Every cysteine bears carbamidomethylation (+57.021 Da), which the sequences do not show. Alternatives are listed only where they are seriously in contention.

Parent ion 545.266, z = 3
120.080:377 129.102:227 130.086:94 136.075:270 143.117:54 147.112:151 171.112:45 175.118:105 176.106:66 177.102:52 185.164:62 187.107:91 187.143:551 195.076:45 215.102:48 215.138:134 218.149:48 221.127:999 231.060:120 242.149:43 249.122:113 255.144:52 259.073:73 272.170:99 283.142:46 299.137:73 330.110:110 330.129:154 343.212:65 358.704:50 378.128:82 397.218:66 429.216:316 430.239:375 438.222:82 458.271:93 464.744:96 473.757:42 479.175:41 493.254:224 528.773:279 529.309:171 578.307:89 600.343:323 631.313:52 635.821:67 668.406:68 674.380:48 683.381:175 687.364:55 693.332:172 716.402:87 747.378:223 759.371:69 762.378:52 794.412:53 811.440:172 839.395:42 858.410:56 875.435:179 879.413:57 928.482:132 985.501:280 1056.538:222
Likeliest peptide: TFDDVAGPDDRLNAK
Match confidence: secure, 99%
PTMs: none
Chemical formula: C69H108N20O26
Explained intensity: 44%
Bond coverage: 9 of 14
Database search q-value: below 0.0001
Order not shown by the fragments: T1-F2, P8-D9, D10-N13
Annotation:
m/z 120.08: Imm-F
m/z 129.10: y1-H2O
m/z 130.09: y1-NH3
m/z 147.11: y1
m/z 218.15: y2
m/z 221.13: a2
m/z 249.12: b2
m/z 330.13: int DDV
m/z 358.70: y6 2+
m/z 378.13: int FDD
m/z 464.74: y8 2+
m/z 479.18: b4
m/z 493.25: y9 2+
m/z 528.77: y10 2+
m/z 578.31: y11 2+
m/z 635.82: y12 2+
m/z 693.33: y13 2+
m/z 716.40: y6
m/z 928.48: y8
m/z 985.50: y9
m/z 1056.54: y10
Another precursor seems to contribute: TLQM[Oxidation]AVSAPR/2 at m/z 545.29, with y1 175.12, b2 215.14, y2 272.17, y4 430.24, y5 529.31, y6 600.34, y7 747.38, y8 875.44

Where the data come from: Taxonomy: Sparus aurata. Recorded for this sample: material: skin mucus; treatment: hypoxia. The proteins had been digested by trypsin. The instrument was Q Exactive.